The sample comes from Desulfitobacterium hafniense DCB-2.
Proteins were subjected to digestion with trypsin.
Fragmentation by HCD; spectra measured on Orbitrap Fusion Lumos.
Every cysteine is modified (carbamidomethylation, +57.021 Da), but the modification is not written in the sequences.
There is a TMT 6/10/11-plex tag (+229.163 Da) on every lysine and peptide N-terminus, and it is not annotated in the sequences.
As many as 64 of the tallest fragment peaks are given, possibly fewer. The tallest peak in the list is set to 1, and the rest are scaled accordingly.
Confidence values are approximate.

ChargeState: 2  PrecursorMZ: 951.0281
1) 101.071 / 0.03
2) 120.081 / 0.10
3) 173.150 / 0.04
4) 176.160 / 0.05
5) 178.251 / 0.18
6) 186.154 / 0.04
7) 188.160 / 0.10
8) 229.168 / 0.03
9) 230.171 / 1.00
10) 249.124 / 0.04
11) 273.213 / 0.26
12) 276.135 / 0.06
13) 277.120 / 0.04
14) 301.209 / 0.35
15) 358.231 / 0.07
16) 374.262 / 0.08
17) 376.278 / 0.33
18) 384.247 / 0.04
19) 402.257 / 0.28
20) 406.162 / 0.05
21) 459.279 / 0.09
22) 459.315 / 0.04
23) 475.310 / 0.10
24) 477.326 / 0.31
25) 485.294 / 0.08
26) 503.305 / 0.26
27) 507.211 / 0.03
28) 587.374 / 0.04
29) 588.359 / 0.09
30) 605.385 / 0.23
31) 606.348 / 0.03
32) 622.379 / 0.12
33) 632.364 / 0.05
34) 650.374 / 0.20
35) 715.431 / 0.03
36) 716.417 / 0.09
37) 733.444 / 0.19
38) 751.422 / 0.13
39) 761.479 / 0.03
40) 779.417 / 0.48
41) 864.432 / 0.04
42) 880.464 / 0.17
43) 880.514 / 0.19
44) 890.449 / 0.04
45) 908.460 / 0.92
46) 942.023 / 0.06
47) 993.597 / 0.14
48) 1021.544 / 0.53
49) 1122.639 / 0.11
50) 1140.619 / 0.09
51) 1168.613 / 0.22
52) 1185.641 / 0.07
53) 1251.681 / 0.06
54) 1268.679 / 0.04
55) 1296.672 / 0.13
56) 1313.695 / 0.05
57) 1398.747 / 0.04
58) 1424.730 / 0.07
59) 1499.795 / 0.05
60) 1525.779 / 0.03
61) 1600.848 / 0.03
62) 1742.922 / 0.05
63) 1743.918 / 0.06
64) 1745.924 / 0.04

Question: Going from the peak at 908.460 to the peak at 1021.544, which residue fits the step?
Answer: The residue matching the gap of 113.084 is leucine or isoleucine (L/I), residue mass 113.084.

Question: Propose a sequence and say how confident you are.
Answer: ATTFEELFQQTK (99%)

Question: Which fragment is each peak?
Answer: {"immonium Q": 101.071, "immonium F": 120.081, "cleaved tag": 230.171, "int TF": 249.124, "a1": 273.213, "int FQ": 276.135, "int FE": 277.120, "b1": 301.209, "a2": 374.262, "y1": 376.278, "b2-H2O": 384.247, "b2": 402.257, "int FEE": 406.162, "y2-H2O": 459.315, "a3": 475.310, "y2": 477.326, "b3-H2O": 485.294, "b3": 503.305, "int TFEE": 507.211, "y3-H2O": 587.374, "y3-NH3": 588.359, "y3": 605.385, "a4": 622.379, "b4-H2O": 632.364, "b4": 650.374, "y4-H2O": 715.431, "y4-NH3": 716.417, "y4": 733.444, "a5": 751.422, "b5": 779.417, "a6": 880.464, "y5": 880.514, "b6-H2O": 890.449, "b6": 908.460, "p-H2O++": 942.023, "y6": 993.597, "b7": 1021.544, "y7": 1122.639, "a8": 1140.619, "b8": 1168.613, "y8": 1251.681, "a9": 1268.679, "b9": 1296.672, "y9": 1398.747, "b10": 1424.730, "y10": 1499.795, "b11": 1525.779, "y11": 1600.848}

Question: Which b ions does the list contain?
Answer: b1, b2, b3, b4, b5, b6, b7, b8, b9, b10 and b11.

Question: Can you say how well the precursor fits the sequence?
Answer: m/z (calc) = 951.0247; error = +3.6 ppm.

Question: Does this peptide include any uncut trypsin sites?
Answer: Zero missed sites.

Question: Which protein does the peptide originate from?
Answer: Putative RNA methylase (Dhaf_3242, B8G1K8), residues 68 to 79.